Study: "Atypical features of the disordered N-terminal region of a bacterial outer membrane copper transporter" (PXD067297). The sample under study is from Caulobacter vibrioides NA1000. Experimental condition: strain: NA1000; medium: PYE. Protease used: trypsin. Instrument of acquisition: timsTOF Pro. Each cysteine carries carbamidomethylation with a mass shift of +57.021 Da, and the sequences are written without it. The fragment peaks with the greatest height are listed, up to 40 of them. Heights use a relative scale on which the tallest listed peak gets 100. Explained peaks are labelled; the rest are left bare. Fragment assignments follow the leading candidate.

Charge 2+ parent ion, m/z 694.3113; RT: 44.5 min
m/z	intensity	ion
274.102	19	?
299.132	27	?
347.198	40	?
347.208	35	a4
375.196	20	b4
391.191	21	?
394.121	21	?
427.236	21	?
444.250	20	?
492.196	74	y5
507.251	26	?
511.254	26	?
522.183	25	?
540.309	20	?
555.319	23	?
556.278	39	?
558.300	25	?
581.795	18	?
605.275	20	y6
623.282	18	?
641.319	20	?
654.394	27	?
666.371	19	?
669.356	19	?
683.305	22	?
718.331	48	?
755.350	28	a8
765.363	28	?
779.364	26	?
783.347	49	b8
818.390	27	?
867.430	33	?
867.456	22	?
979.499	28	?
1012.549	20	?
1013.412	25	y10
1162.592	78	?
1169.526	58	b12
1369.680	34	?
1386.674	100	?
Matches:
* AFGVMGGYITGDAE - 75%
Neutral mass: 1386.608 Da